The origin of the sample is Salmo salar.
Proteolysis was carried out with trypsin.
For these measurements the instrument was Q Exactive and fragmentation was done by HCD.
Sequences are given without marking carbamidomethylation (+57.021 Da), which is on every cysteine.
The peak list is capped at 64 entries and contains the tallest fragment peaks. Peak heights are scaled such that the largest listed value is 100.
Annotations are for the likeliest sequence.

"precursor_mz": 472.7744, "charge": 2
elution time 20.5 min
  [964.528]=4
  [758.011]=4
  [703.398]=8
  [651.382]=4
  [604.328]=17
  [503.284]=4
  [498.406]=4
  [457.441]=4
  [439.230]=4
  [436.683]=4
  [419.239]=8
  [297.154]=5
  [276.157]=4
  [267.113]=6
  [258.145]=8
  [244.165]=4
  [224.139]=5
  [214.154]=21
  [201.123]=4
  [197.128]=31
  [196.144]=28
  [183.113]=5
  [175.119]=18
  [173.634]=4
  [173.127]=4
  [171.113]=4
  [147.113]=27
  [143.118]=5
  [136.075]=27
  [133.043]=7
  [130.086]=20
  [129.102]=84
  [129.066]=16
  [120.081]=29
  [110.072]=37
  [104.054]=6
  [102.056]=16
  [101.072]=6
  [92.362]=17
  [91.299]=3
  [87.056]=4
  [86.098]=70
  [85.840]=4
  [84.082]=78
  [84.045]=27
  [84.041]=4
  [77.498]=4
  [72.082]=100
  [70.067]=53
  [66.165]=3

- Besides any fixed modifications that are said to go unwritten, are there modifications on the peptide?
  None.

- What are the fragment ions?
  147.113: y1 +K | 276.157: y2 +E | 503.284: y4 +NL | 604.328: y5 +T | 703.398: y6 +V | 129.102: y1-H2O | 130.086: y1-NH3 | 258.145: y2-H2O | 224.139: b2-H2O | 651.382: b6-H2O | 101.072: a1 | 214.154: a2 | 72.082: Imm-V | 84.045: Imm-E-H2O | 84.082: Imm-K-NH3 | 86.098: Imm-L/I | 87.056: Imm-N | 102.056: Imm-E

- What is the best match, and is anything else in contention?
  QIVTNLEK (almost certain, 99%)

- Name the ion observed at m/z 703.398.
  The m/z 703.398 peak is y6, meaning the last 6 residues (VTNLEK), charge 1+.

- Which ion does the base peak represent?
  That peak, m/z 72.082, is Imm-V: the immonium ion of valine.

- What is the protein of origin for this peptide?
  Myosin-9 (LOC100380669, A0A1S3S3W2), residues 1438 to 1445 (other genes whose proteins hold it: 1).

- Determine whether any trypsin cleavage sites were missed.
  The peptide contains none.